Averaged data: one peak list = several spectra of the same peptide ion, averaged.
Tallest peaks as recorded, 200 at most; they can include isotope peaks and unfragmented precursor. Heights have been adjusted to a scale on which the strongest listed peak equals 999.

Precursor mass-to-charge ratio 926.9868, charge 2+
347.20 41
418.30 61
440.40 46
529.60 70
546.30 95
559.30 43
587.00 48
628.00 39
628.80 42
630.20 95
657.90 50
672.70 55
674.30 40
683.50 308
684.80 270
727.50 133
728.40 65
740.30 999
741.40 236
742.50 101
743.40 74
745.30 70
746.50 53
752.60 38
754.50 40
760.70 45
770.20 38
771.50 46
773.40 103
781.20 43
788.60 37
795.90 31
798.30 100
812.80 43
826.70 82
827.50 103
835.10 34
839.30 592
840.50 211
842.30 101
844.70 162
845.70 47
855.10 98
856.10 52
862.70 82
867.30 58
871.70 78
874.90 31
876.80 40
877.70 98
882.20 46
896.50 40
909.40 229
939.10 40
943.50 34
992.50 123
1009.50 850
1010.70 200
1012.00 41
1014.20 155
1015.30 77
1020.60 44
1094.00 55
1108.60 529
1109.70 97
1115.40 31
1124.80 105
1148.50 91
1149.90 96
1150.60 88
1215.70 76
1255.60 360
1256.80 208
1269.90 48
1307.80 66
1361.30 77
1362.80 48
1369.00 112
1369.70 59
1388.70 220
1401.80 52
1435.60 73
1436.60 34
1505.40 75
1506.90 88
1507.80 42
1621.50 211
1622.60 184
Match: VAAAGDLFVAVVGHQADGR, 0.99
Modified residues: none
Theoretical neutral mass: 1851.9591 Da
Bond coverage: 12 of 18
Taxon: Escherichia coli
Stretches of unproven order: A3-D6, A10-V11, D17-R19
Identified fragments: 740.30 -> y7; 1009.50 -> y10; 839.30 -> y8; 1108.60 -> y11; 1255.60 -> y12; 683.50 -> y6; 684.80 -> y13++; 741.40 -> y7 isotope; 727.50 -> b8-H2O; 992.50 -> y10-NH3; 842.30 -> y17++; 877.70 -> y18++; 1109.70 -> y11 isotope; 546.30 -> y5; 1506.90 -> b16; 1435.60 -> b15; 745.30 -> b8; 1307.80 -> b14; 728.40 -> b8-H2O isotope; 418.30 -> y4; 1507.80 -> b16 isotope; 347.20 -> y3; 1436.60 -> b15 isotope

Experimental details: The specimen is from Escherichia coli. The fragmentation method was CID. The fragment scans are low resolution (about ±0.5 m/z).